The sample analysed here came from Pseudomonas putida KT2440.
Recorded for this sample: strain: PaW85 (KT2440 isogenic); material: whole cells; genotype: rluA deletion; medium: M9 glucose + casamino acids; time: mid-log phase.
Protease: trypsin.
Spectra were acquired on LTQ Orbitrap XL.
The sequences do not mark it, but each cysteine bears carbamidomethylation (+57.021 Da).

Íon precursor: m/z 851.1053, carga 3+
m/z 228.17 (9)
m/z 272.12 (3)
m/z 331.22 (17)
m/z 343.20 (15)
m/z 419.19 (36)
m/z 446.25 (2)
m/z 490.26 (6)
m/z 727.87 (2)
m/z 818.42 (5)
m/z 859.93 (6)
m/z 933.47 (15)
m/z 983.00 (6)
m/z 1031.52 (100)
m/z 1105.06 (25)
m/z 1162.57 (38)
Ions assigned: 331.22 -> y2, 446.25 -> y3, 727.87 -> y11²⁺, 859.93 -> y13²⁺, 933.47 -> y14²⁺, 983.00 -> y15²⁺, 1031.52 -> y16²⁺, 1105.06 -> y17²⁺, 1162.57 -> y18²⁺, 228.17 -> b2, 343.20 -> b3, 490.26 -> b4
Proposed sequence: VKDFPVFYTPYIYFPIDDRR
Posterior probability: 90%
Modified residues: none
Formula: C125H175N27O31
Monoisotopic mass: 2550.2947 Da
Explained intensity: 85%
Cleavages seen: 9 of 19
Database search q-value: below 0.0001
Organism: Pseudomonas putida
Order taken from the database: V1-K2, Y8-T9, P10-D17